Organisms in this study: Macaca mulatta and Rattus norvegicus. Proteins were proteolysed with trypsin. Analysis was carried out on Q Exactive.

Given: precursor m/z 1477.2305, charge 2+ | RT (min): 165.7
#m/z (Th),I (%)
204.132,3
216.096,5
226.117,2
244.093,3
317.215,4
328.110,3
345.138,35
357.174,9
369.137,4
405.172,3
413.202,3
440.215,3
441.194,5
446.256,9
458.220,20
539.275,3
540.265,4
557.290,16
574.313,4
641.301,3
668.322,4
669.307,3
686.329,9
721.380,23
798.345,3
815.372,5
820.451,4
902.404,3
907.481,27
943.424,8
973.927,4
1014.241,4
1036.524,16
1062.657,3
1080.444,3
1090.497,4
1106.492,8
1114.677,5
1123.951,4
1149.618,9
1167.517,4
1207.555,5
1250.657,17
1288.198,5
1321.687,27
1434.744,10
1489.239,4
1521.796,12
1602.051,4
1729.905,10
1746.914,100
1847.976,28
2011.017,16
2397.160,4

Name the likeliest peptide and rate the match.
TNEIVEEQYTPQSLATLESVFQELGK
Confidence: very strong, 99%

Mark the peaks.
[(204.132, "y2"), (216.096, "b2"), (226.117, "int(PQ)"), (244.093, "int(NE)"), (317.215, "y3"), (328.110, "b3-NH3"), (345.138, "b3"), (357.174, "int(NEI)"), (405.172, "int(FQE)"), (440.215, "b4-H2O"), (441.194, "b4-NH3"), (446.256, "y4"), (458.220, "b4"), (539.275, "b5-H2O"), (540.265, "b5-NH3"), (557.290, "b5"), (574.313, "y5"), (668.322, "b6-H2O"), (669.307, "b6-NH3"), (686.329, "b6"), (721.380, "y6"), (798.345, "b7-NH3"), (815.372, "b7"), (820.451, "y7"), (907.481, "y8"), (943.424, "b8"), (1036.524, "y9"), (1106.492, "b9"), (1149.618, "y10"), (1250.657, "y11"), (1321.687, "y12"), (1521.796, "y14"), (1729.905, "y16-NH3"), (1746.914, "y16"), (1847.976, "y17"), (2011.017, "y18"), (2397.160, "y21")]